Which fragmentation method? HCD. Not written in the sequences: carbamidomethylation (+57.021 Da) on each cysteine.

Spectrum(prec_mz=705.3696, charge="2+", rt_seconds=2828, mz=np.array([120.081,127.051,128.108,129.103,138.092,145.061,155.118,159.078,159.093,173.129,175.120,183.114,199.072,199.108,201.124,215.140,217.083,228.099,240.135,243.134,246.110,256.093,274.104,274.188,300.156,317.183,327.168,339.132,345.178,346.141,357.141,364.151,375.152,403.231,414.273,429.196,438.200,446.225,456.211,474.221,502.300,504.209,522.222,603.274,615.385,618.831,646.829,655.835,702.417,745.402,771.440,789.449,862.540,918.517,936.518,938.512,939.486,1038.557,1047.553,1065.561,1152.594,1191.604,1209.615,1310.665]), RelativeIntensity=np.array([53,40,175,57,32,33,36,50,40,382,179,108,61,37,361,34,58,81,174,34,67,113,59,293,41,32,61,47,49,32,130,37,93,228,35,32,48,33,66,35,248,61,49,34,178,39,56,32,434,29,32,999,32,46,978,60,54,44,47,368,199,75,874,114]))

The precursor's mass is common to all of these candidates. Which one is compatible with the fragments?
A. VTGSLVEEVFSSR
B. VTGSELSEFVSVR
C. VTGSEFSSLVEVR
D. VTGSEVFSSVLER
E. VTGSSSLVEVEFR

Option C. Matched ions (b and y): 8 for A, 11 for B, 16 for C, 10 for D and 8 for E.

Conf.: 99%
Peak labels:
ion	m/z
F immonium	120.081
internal GS-H2O	127.051
internal GS	145.061
internal TG	159.078
a2	173.129
y1	175.120
b2-H2O	183.114
internal SE-H2O	199.072
b2	201.124
internal SE	217.083
internal TGS-H2O	228.099
b3-H2O	240.135
internal TGS	246.110
internal GSE-H2O	256.093
internal GSE	274.104
y2	274.188
a4	317.183
b4-H2O	327.168
b4	345.178
internal SEF-H2O	346.141
internal SEF	364.151
internal TGSE	375.152
y3	403.231
a5	446.225
b5-H2O	456.211
b5	474.221
y4	502.300
b6-H2O	603.274
y5	615.385
y12-H2O^2	646.829
y12^2	655.835
y6	702.417
y7-H2O	771.440
y7	789.449
y8	936.518
y9-H2O	1047.553
y9	1065.561
y10	1152.594
y11-H2O	1191.604
y11	1209.615
y12	1310.665